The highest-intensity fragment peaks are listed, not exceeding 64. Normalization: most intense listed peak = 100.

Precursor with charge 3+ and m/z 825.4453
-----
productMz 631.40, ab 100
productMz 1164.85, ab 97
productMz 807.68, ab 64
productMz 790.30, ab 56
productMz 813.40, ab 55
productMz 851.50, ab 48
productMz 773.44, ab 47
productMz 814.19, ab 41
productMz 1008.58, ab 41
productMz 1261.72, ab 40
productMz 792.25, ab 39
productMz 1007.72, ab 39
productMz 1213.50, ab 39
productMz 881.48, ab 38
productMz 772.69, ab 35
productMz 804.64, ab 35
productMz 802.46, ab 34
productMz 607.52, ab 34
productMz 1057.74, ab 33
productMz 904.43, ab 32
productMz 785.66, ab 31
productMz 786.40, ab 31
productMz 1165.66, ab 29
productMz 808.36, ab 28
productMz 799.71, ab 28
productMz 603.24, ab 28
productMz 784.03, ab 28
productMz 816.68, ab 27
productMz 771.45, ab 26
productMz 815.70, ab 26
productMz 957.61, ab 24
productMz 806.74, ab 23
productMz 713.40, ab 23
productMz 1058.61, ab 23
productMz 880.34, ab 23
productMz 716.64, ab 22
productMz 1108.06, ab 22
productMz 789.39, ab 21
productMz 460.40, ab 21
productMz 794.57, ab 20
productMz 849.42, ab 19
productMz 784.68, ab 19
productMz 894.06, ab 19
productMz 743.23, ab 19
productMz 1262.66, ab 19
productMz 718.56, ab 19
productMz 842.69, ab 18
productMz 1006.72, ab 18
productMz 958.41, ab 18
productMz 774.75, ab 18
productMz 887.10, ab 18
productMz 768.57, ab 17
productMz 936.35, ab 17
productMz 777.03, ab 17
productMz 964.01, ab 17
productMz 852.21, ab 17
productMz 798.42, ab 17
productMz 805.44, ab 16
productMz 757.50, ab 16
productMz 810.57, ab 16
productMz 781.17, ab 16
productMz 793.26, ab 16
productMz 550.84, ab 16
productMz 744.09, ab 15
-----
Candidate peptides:
  RPQYAGVVNDIPFLMGNAASLLK [probable]
Calculated mass: 2473.3152 Da
Intensity explained: 33%
Backbone bonds with an ion: 10 of 22
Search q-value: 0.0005
Neutral mass: 2473.314 Da
Order not fixed by the main ion series: R1-V7, N9-D10, P12-L14, N17-A19, S20-L21
Interpreted peaks: 460.40 -> y4; 550.84 -> b10^2; 607.52 -> b11^2; 631.40 -> y12^2; 773.44 -> y8; 786.40 -> b14^2; 802.46 -> y15^2; 851.50 -> b15^2; 852.21 -> y16^2; 880.34 -> b16^2; 904.43 -> y9; 1108.06 -> b21^2; 1164.85 -> b22^2; 1213.50 -> b11; 1261.72 -> y12; 1262.66 -> y12 isotope

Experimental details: Peptides were produced with trypsin as the protease. Fragment ions were generated by CID. MS2 resolution: low (0.5 m/z tolerance).